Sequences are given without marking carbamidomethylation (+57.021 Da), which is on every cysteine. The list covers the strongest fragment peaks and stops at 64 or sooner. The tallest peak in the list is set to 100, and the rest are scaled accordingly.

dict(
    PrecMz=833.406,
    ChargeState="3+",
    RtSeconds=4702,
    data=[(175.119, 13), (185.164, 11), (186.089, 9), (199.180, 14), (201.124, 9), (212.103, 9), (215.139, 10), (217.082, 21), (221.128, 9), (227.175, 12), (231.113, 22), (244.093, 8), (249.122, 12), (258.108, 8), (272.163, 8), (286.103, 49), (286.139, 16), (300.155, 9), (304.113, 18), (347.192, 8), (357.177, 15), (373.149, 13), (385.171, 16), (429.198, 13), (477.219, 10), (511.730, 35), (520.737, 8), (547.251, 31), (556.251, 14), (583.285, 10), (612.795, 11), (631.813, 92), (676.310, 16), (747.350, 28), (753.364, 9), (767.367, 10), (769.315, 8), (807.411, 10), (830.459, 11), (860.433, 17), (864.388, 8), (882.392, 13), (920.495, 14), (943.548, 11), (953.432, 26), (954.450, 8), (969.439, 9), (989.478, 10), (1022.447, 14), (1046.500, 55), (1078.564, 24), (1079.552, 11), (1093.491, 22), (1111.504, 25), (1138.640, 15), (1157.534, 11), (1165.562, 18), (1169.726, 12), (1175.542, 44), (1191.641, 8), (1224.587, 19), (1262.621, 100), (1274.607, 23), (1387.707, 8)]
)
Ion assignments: {"1046.500": "y10+", "1175.542": "y11+", "511.730": "b11-H2O++", "547.251": "b12-H2O++", "747.350": "y7+", "953.432": "b10+", "1111.504": "b12+", "1274.607": "y12+", "1093.491": "b12-H2O+", "217.082": "internal SE", "1224.587": "b13+", "860.433": "y8+", "676.310": "y6+", "286.139": "internal VEG", "1022.447": "b11-H2O+", "556.251": "b12++", "882.392": "b9+", "429.198": "internal EGEI", "1157.534": "y11-H2O+", "612.795": "b13++", "477.219": "b10++", "989.478": "y9+", "300.155": "internal GEI", "201.124": "internal SL", "1387.707": "y13+", "347.192": "y3+", "769.315": "b8+", "864.388": "b9-H2O+", "258.108": "b3+", "520.737": "b11++"}
Peptide call: AEGHSEASLASALVEGEIAEEAAEK
Assignment confidence: very likely
Mods: none
Chemical formula: C104H168N28O43
Calculated monoisotopic mass: 2497.1820 Da
Backbone bonds with an ion: 14 of 24
Neutral mass: 2497.196 Da

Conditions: The sample is from Homo sapiens. The sample: material: lung tissue; clinical group: lung adenocarcinoma tumor; method: nanoLC-MS/MS, Q Exactive Plus, data-dependent, label-free. The data were collected using HCD fragmentation.